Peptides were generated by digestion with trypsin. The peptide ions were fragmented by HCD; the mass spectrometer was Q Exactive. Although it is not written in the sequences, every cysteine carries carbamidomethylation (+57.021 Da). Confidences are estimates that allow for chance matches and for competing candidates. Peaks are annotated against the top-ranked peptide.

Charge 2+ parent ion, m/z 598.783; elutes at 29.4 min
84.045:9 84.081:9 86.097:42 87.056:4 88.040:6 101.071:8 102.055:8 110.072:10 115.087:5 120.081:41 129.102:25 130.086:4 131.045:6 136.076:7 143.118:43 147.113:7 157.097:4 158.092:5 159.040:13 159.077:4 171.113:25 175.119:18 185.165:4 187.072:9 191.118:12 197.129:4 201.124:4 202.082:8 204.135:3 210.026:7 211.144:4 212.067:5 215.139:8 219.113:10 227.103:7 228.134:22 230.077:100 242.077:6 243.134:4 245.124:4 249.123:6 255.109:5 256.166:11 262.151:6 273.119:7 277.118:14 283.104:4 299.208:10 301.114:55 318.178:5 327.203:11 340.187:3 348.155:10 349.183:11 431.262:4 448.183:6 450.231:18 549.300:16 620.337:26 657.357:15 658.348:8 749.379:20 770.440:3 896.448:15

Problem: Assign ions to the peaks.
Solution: {"230.077": "b2", "301.114": "b3", "143.118": "int AV-CO", "120.081": "F immonium", "620.337": "y6", "171.113": "int AV", "749.379": "y7", "450.231": "y4", "175.119": "y1", "549.300": "y5", "896.448": "y8", "277.118": "int FE", "159.040": "b1", "191.118": "int AF-CO", "349.183": "y3", "219.113": "int AF", "348.155": "int AFE", "84.045": "E-H2O immonium", "202.082": "a2", "102.055": "E immonium", "273.119": "a3", "249.123": "int FE-CO", "448.183": "b4", "88.040": "D immonium", "262.151": "y2", "131.045": "a1", "212.067": "b2-H2O", "158.092": "y1-NH3", "283.104": "b3-H2O", "201.124": "int VT", "245.124": "y2-NH3"}

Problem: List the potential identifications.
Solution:
* (+43.01)-DAAFEAVTSSR (prob. 0.85)

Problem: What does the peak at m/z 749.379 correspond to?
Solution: At m/z 749.379: y7, corresponding to the last 7 residues (EAVTSSR), charge 1+.